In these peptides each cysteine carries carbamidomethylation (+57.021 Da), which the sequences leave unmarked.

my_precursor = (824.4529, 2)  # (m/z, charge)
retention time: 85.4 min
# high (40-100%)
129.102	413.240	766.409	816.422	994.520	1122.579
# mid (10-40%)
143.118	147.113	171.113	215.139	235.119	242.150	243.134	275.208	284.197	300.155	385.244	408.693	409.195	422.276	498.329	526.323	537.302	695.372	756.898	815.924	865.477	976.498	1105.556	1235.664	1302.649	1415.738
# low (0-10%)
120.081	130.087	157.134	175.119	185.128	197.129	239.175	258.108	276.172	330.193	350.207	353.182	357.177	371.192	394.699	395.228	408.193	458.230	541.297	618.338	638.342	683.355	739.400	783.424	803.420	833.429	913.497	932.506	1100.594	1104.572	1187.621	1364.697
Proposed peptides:
#1 LGLEIQEVAGTDFKK, 0.99
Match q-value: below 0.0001
Protein match: Serine hydroxymethyltransferase (NEMVEDRAFT_v1g129467, A7SS63)
Position in protein: 420-434
Peak identities: {"b4": 413.240, "y7": 766.409, "y10": 1122.579, "y1-H2O": 129.102, "y9": 994.520, "y6": 695.372, "y8": 865.477, "internal GLE": 300.155, "b3": 284.197, "y10-NH3": 1105.556, "y11": 1235.664, "internal LE": 243.134, "b2": 171.113, "a4": 385.244, "y3": 422.276, "a5": 498.329, "y2": 275.208, "y1": 147.113, "internal LE-CO": 215.139, "y4": 537.302, "internal IQ": 242.150, "b5": 526.323, "a2": 143.118, "y1-NH3": 130.087, "internal EIQ": 371.192, "y12": 1364.697, "b4-H2O": 395.228, "internal FK": 276.172, "y10-H2O": 1104.572, "b7": 783.424, "y13²⁺": 739.400, "F immonium": 120.081, "y11²⁺": 618.338, "internal QE": 258.108, "internal EIQ-H2O": 353.182, "internal QEV": 357.177}

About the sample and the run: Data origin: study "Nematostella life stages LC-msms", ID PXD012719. This sample is of Nematostella vectensis origin. Proteolytic enzyme: trypsin. Acquisition details: instrument Q Exactive, fragmentation HCD.